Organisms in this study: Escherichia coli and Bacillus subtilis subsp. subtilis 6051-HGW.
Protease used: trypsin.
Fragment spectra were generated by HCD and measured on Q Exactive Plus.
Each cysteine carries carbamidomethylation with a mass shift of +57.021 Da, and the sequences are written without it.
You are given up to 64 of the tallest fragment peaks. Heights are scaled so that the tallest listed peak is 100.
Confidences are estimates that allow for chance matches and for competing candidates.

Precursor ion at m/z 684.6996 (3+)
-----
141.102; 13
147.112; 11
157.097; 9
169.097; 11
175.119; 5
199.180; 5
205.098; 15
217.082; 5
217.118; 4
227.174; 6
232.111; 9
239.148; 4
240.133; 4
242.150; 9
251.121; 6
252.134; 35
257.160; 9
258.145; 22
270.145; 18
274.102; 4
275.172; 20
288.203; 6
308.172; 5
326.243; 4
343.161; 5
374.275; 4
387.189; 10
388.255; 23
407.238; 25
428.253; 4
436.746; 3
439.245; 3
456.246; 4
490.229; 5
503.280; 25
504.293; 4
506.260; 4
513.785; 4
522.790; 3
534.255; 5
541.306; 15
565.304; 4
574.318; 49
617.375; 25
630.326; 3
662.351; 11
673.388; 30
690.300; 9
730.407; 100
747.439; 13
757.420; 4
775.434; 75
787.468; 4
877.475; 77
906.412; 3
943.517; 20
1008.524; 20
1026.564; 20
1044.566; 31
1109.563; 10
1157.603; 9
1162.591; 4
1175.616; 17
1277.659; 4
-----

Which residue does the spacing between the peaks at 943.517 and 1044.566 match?
The distance between the peaks is 101.049, which fits the residue mass of threonine (T), 101.048.

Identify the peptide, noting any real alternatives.
1. KIFSEGLPATMFGVADIQK: 0.99

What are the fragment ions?
141.102	internal-PA-CO
147.112	y1
157.097	internal-GV
169.097	internal-PA
205.098	internal-FG
217.082	internal-SE
242.150	internal-IQ
252.134	internal-PAT-H2O
257.160	y2-H2O
258.145	y2-NH3
270.145	internal-PAT
274.102	internal-SEG
275.172	y2
343.161	internal-GVAD
387.189	internal-SEGL
388.255	y3
436.746	b8^2
439.245	y8^2
503.280	y4
513.785	b10-H2O^2
522.790	b10^2
574.318	y5
630.326	y12-H2O^2
662.351	b6
673.388	y6
730.407	y7
747.439	a7
757.420	b7-H2O
775.434	b7
877.475	y8
943.517	b9
1008.524	y9
1026.564	b10-H2O
1044.566	b10
1109.563	y10
1157.603	b11-H2O
1162.591	y11-H2O
1175.616	b11
1277.659	y12

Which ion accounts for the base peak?
m/z 730.407 is labelled y7, which refers to the last 7 residues (GVADIQK), charge 1+.

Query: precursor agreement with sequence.
Error +0.4 ppm vs. calculated m/z 684.6993.

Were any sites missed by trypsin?
1 missed, following K1.

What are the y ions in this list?
y1, y2, y3, y4, y5, y6, y7, y8, y9, y10 and y12.